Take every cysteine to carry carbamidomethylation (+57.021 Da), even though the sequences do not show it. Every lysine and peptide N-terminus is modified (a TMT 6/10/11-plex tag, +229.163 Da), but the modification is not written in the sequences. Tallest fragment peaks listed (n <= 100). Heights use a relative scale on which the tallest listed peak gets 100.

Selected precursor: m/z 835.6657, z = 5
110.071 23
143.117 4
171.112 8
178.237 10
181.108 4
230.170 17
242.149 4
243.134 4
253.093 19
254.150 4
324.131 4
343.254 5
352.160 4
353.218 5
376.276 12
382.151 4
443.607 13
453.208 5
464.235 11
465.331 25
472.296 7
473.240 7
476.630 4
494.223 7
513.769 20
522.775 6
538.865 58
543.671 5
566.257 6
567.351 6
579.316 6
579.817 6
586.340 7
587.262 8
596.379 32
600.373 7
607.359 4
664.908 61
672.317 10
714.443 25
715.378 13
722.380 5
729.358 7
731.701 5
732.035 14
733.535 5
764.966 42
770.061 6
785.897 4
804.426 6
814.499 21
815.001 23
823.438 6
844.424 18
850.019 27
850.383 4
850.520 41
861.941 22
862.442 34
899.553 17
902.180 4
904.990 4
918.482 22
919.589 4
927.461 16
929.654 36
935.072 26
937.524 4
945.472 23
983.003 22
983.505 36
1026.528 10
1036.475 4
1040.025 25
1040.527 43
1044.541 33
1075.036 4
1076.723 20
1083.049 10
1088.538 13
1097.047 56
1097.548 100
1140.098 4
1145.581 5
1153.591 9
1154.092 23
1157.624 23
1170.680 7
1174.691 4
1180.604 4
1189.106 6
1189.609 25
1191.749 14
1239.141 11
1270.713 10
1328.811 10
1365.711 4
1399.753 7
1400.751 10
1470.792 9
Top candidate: LENEETVLLEAHDLENNIAVAVTVHDFPVKK
Reliability: secure, 99%
Could also be: none in contention
Calculated monoisotopic mass: 4173.2930 Da
Error: -0.2 ppm
Bond coverage: 29 of 30
From protein: Complement C3 (C3, A0ABI8ASK7)
Protein positions: 37-67
Residues whose order the peaks leave open: P28-V29
Peak labels: 376.276 [y1] | 733.535 [y2] | 929.654 [y4] | 465.331 [y4++] | 1076.723 [y5] | 538.865 [y5++] | 1191.749 [y6] | 596.379 [y6++] | 1328.811 [y7] | 664.908 [y7++] | 443.607 [y7+++] | 714.443 [y8++] | 476.630 [y8+++] | 764.966 [y9++] | 814.499 [y10++] | 850.019 [y11++] | 899.553 [y12++] | 935.072 [y13++] | 902.180 [y20+++] | 343.254 [b1] | 472.296 [b2] | 586.340 [b3] | 715.378 [b4] | 844.424 [b5] | 945.472 [b6] | 1044.541 [b7] | 1157.624 [b8] | 1270.713 [b9] | 1399.753 [b10] | 1470.792 [b11] | 804.426 [b12++] | 861.941 [b13++] | 918.482 [b14++] | 983.003 [b15++] | 1040.025 [b16++] | 1097.047 [b17++] | 1153.591 [b18++] | 1189.106 [b19++] | 927.461 [b6-H2O] | 1026.528 [b7-H2O] | 1088.538 [b17-NH3++] | 1180.604 [b19-NH3++] | 1365.711 [b23-NH3++] | 143.117 [int AV-CO] | 171.112 [int AV] | 242.149 [int AVA] | 243.134 [int LE] | 253.093 [int HD] | 324.131 [int AHD] | 352.160 [int VHD] | 453.208 [int TVHD] | 110.071 [immonium H] | 230.170 [tag ion] | 815.001 [y10++ M+1] | 850.520 [y11++ M+1] | 862.442 [b13++ M+1] | 983.505 [b15++ M+1] | 1040.527 [b16++ M+1] | 1097.548 [b17++ M+1] | 1154.092 [b18++ M+1] | 1400.751 [b10 M+1]

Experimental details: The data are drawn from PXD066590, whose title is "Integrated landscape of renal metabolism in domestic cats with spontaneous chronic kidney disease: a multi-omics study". The sample was sourced from Felis catus. The sample: material: kidney medulla. The protease here was trypsin. Run on Orbitrap Fusion Lumos.